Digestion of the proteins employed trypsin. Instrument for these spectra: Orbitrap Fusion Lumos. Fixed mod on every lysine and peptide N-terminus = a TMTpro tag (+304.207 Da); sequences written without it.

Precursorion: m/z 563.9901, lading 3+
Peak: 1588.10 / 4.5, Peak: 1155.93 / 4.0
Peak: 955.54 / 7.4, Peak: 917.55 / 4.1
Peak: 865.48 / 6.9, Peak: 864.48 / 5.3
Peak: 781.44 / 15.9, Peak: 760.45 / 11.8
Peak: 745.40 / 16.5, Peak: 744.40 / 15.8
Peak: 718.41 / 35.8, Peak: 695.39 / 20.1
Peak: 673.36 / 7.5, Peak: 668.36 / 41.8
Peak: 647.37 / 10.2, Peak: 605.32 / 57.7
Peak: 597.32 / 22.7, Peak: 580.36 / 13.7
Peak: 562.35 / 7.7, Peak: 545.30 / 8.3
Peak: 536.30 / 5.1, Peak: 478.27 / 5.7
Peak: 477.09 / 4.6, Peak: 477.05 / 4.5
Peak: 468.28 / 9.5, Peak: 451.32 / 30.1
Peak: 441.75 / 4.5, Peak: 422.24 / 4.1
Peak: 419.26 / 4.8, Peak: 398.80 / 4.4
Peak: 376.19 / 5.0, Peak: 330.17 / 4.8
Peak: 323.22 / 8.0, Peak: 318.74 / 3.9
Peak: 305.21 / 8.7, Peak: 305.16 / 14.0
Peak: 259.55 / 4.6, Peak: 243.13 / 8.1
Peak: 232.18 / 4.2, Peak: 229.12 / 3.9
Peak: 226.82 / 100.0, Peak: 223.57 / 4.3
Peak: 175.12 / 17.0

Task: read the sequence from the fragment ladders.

The precursor appears at m/z 563.9901 with charge 3+; its neutral mass is 1688.948 Da.

The y series goes from the C-terminus, and its starting value is water plus a proton (19.018):
y1 451.32: +432.30 = K(+304.21)
y2 580.36: +129.04 = E
y3 695.39: +115.03 = D
The last y ion falls 994.57 short of MH+, which corresponds to an open gap

b series, reading in from the N-terminus, initial value a proton (1.007):
b1 468.28: +467.27 = Y with the terminal +304.21
b2 597.32: +129.04 = E
b3 668.36: +71.04 = A
b4 781.44: +113.08 = L/I

Joining the ladders at b 781.44 and y 695.39: 214.13 = maybe L/I + T; order not shown

Reading, N- to C-terminus: YEAL[214.13 Da]DEK (unresolved stretches are given as masses). L stands for leucine or isoleucine, which have the same mass.

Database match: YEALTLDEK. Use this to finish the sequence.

214.13 = TL (calculated 214.132)
Calculated mass 1688.948 Da; observed 1688.948 Da.

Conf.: 0.99
Peak assignments: 668.36 b3 | 451.32 y1 | 597.32 b2 | 695.39 y3 | 781.44 b4 | 580.36 y2 | 468.28 b1 | 305.21 tag ion | 562.35 y2-H2O | 864.48 b5-H2O | 330.17 internal TLD